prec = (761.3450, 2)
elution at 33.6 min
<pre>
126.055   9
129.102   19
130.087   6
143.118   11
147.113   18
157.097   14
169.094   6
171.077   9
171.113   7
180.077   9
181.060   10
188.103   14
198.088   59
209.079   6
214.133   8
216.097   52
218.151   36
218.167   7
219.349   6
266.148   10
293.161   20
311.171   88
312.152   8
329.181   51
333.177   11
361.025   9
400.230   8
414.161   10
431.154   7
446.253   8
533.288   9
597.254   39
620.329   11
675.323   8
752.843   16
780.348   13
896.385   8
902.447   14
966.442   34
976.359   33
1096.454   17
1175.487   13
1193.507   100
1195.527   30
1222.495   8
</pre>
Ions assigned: y1+ = 147.113 | y2+ = 218.151 | y3+ = 333.177 | y4+ = 446.253 | y5+ = 533.288 | y6+ = 620.329 | y7+ = 780.348 | y10+ = 1096.454 | y11+ = 1193.507 | y11++ = 597.254 | b2+ = 216.097 | b3+ = 329.181 | y1-H2O+ = 129.102 | y1-NH3+ = 130.087 | y11-H2O+ = 1175.487 | b2-H2O+ = 198.088 | b3-H2O+ = 311.171 | b3-NH3+ = 312.152 | a2+ = 188.103 | precursor-NH3++ = 752.843 | int(PSND) = 414.161
Proposed peptide: QSIPSNDC(cam)SSLDAK
Estimated probability: 99%
Competing matches: none
Modified residues: carbamidomethylation on C8; Elemental formula: C60H100N18O26S; Precursor error: -1.5 ppm; Explained intensity: 67%; From protein: Targeting protein for Xklp2 (Tpx2, A2APB8)

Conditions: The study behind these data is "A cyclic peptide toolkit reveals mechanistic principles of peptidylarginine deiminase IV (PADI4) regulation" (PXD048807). Material from Mus musculus was analysed. The sample was digested using trypsin. Fragmentation: HCD; instrument: Q Exactive.